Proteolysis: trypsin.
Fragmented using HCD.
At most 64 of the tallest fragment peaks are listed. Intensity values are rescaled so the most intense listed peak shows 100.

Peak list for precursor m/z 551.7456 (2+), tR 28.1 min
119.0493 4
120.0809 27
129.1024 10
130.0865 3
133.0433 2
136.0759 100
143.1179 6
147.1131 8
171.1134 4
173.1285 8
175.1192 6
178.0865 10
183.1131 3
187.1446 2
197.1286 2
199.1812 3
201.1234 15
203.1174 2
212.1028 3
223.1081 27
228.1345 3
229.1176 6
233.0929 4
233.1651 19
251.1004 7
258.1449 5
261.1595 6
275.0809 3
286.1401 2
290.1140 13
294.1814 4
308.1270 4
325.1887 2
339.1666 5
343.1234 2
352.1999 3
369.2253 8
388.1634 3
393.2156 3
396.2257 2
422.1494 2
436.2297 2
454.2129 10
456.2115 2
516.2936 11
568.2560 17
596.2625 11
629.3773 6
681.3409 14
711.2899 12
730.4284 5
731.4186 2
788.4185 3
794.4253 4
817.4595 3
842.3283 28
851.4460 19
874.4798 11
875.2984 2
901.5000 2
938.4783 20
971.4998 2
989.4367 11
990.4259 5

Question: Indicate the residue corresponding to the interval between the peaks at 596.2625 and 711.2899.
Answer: gap=115.0274; residue=aspartate (D); residue mass=115.0269

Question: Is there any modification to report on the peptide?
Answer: Yes, the peptide has carbamidomethylation on C5.

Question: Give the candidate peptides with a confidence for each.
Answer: IFMDC[Carbamidomethyl]FNR
Posterior probability: 0.99

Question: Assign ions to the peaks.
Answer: 120.0809 (Imm-F) | 133.0433 (Imm-C(cam)) | 175.1192 (y1) | 233.1651 (a2) | 261.1595 (b2) | 422.1494 (internal C[Carbamidomethyl]FN) | 436.2297 (y3) | 596.2625 (y4) | 711.2899 (y5) | 842.3283 (y6)
Probable co-eluting peptide: YSGLINC[Carbamidomethyl]FK, 2+, precursor 551.27. Ions: 147.1131 (y1) | 251.1004 (b2) | 294.1814 (y2) | 308.1270 (b3) | 454.2129 (y3) | 568.2560 (y4) | 681.3409 (y5) | 794.4253 (y6) | 851.4460 (y7) | 938.4783 (y8)